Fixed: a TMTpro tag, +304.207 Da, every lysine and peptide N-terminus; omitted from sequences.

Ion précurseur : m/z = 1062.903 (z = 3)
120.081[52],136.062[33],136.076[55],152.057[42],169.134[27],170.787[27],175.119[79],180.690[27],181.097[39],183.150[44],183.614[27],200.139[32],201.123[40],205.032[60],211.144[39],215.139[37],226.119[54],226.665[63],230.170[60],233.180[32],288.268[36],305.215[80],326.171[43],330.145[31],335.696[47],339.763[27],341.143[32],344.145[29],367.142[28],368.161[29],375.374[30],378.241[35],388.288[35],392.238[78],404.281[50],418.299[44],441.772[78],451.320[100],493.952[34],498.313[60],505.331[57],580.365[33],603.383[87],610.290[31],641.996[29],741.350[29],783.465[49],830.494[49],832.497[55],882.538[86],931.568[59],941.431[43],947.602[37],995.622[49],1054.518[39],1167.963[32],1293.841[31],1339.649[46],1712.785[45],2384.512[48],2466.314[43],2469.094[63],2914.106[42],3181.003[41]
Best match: LHDLVLPLVMGVQQGEVLGSSPYTSSR, 0.90
Backbone bonds with an ion: 10 of 26; Stretches of unproven order: H2-D3, P7-L8, V9-Q14, G15-V17, G19-S26
Annotated peaks: 136.076: Y immonium | 175.119: y1 | 305.215: tag ion | 335.696: b3(2+) | 392.238: b4(2+) | 418.299: b1 | 441.772: b5(2+) | 498.313: b6(2+) | 603.383: b8(2+) | 783.465: b4 | 882.538: b5 | 941.431: y9 | 995.622: b6 | 1054.518: y10 | 1339.649: y13

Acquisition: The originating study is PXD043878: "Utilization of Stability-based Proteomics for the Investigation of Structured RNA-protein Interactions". This one is from Homo sapiens. Protease used: trypsin. MS/MS on Orbitrap Exploris 480, fragmentation by HCD.